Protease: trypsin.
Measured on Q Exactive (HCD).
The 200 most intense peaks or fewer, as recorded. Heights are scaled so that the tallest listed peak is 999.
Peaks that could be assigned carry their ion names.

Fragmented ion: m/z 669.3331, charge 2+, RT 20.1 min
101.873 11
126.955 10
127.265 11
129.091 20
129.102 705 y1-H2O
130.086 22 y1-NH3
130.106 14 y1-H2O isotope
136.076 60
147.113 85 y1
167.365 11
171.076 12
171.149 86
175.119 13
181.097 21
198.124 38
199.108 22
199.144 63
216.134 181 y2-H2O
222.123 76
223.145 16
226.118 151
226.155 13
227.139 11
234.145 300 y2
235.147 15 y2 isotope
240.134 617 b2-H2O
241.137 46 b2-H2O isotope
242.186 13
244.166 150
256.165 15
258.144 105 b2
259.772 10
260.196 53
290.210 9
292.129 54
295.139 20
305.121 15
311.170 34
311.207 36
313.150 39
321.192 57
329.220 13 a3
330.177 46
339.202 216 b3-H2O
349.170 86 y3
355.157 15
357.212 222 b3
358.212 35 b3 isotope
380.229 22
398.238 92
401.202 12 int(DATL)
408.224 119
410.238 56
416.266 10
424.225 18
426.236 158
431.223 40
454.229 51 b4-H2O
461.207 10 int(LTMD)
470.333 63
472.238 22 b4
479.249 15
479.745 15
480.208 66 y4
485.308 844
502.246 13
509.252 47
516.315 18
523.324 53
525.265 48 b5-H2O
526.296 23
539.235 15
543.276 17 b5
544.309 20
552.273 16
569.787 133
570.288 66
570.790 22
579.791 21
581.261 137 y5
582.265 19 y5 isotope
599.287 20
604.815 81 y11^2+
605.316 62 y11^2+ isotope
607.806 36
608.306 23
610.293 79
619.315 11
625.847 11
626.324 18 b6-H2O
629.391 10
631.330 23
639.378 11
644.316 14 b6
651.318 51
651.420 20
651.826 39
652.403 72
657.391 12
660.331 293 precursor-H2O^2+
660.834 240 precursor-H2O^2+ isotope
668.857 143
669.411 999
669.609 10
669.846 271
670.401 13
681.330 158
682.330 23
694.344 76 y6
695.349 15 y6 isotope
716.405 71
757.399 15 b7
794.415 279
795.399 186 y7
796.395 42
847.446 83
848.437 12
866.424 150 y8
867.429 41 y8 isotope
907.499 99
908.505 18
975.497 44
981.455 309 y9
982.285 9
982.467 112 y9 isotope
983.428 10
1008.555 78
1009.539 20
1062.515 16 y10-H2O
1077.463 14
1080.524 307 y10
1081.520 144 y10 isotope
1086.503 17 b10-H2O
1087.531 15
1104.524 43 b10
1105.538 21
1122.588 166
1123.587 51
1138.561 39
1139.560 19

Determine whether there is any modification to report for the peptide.
No, there is none to report.

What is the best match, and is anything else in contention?
EKVDATLTMDSK
Certainty: 0.99

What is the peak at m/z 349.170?
m/z 349.170 is labelled y3, which refers to the last 3 residues (DSK), charge 1+.

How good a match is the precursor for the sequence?
Theoretical m/z 669.3345; mass error -2.1 ppm.

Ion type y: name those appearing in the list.
y1, y2, y3, y4, y5, y6, y7, y8, y9, y10 and y11.

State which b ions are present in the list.
b2, b3, b4, b5, b6, b7 and b10.